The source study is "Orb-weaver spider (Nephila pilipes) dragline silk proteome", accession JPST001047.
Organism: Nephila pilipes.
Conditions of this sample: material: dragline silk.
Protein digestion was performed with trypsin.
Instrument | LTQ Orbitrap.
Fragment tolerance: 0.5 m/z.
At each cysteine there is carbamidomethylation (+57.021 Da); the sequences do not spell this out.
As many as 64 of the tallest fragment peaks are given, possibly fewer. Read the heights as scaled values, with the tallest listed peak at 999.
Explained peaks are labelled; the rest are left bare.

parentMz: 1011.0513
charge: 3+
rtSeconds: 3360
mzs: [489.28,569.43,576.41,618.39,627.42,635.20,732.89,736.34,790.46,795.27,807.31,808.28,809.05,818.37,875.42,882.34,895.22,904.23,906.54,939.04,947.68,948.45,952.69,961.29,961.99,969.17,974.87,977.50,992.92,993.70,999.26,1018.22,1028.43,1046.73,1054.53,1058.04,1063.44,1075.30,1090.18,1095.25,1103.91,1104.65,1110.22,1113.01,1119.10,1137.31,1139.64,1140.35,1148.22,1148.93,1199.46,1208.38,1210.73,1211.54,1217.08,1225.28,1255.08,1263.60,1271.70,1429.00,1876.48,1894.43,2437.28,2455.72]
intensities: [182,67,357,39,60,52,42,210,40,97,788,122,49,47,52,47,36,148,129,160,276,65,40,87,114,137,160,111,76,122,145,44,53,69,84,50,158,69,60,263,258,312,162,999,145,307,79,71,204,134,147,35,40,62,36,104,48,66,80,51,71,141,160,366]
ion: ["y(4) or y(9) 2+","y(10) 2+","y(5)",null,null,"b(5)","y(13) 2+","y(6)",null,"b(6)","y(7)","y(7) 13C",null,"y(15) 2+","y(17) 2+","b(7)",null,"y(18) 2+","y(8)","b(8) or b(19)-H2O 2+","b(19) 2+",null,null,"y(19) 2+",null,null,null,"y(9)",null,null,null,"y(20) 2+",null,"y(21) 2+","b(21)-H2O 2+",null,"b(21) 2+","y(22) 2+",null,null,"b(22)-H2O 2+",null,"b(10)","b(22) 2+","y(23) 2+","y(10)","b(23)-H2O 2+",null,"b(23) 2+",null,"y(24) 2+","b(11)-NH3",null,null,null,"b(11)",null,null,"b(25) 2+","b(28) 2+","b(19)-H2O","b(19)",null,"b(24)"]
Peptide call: QCSCVCSGGNN[+0.9840]GGGGNNNVCAVACSPGCR (probable, 90%)
PTMs: deamidation on N11
Formula: C110H179N43O46S6
Theoretical neutral mass: 3030.1314 Da
Error: +0.2 ppm
Explained intensity: 73%
Bonds covered: 18 of 28
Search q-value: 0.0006
Protein match: Spider silk-constituting element SpiCE-NMa2A1 (SpiCE-NMa2A1, A0A8X6UPN3)
Organism: Nephila pilipes
Order not fixed by the main ion series: Q1-V5, G15-N16, N17-V19, P26-C28